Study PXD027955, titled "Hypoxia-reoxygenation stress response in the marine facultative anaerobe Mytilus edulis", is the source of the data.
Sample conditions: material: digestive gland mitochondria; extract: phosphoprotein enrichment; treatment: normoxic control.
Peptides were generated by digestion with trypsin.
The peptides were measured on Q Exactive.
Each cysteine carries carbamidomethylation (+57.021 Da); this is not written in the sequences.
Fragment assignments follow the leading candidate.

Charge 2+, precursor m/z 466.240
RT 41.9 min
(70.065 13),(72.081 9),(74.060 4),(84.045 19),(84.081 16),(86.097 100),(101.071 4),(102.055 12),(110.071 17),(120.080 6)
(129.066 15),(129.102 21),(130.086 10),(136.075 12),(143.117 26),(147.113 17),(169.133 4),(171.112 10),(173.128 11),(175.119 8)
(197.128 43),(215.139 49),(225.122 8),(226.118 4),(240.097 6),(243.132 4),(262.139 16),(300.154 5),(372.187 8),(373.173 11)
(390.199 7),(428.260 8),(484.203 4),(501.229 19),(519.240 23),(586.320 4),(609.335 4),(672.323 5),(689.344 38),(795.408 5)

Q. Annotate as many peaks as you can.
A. 147.113 y1, 262.139 y2, 390.199 y3, 519.240 y4, 689.344 y6, 243.132 b2, 300.154 b3, 129.102 y1-H2O, 130.086 y1-NH3, 372.187 y3-H2O, 373.173 y3-NH3, 501.229 y4-H2O, 672.323 y6-NH3, 225.122 b2-H2O, 102.055 a1, 215.139 a2, 143.117 int. IG-CO, 171.112 int. IG, 84.045 E-H2O immonium, 84.081 K-NH3 immonium, 86.097 L/I immonium, 101.071 Q immonium

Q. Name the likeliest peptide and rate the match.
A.
- EIGLEQDK, probability 0.99